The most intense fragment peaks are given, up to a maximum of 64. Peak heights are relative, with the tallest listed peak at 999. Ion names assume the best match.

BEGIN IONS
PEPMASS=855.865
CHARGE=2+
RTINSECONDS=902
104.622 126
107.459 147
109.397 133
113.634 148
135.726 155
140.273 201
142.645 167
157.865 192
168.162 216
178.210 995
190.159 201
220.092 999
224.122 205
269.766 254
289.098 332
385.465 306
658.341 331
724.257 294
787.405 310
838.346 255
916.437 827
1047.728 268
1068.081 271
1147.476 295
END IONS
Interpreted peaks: 220.092 is y2 +SN, 724.257 is y6, 658.341 is b6, 787.405 is b7 +E, 916.437 is b8 +E, 1147.476 is b10 +AC(cam), 289.098 is internal-C(cam)Q
Peptide call: KQNSSIEEAC(cam)QSESN (high, 90%)
Calculated mass: 1709.7163 Da; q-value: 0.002; Precursor neutral mass: 1709.715 Da; Order taken from the database: K1-I6, Q11-E13, S14-N15

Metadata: Sample conditions: run type: standard; material: synthetic tryptic peptide pool. MS/MS on Orbitrap Fusion ETD, fragmentation by HCD. These are synthetic peptides, not a digest.